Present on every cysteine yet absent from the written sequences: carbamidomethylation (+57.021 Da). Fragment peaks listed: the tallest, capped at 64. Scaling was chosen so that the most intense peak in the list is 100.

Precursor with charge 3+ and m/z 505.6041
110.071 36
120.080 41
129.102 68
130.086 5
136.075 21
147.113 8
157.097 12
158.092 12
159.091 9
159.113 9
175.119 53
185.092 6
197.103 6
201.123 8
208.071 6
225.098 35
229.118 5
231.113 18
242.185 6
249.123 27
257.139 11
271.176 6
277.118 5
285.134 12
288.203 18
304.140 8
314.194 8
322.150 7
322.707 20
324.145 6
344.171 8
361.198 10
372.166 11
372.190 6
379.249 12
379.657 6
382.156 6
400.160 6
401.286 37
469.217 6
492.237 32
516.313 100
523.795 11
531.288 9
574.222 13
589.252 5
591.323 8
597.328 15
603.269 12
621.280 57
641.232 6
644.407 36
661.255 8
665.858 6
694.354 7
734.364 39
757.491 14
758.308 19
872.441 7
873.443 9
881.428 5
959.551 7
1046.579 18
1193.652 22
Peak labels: H immonium at 110.071, F immonium at 120.080, a2 at 157.097, y1-NH3 at 158.092, y1 at 175.119, b2 at 185.092, int. SH-CO at 197.103, int. DL-CO at 201.123, int. SH at 225.098, int. DL at 229.118, int. LK at 242.185, int. HF-CO at 257.139, y2-NH3 at 271.176, int. HF at 285.134, y2 at 288.203, b3-H2O at 304.140, y5-NH3(2+) at 314.194, b3 at 322.150, y5(2+) at 322.707, int. SHF at 372.166, y6(2+) at 379.249, b7(2+) at 379.657, y3 at 401.286, b4 at 469.217, y4 at 516.313, y9(2+) at 523.795, y10(2+) at 597.328, y5 at 644.407, y11(2+) at 665.858, y6 at 757.491, b7 at 758.308, y8 at 959.551, y9 at 1046.579, y10 at 1193.652
Candidate sequences:
1. PSHFSSDLKDLLR [0.99]
Mods: none | Intensity explained: 59% | Residues whose order the peaks leave open: P1-S2, S6-D7

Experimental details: The sample comes from Homo sapiens. Fragmentation by HCD.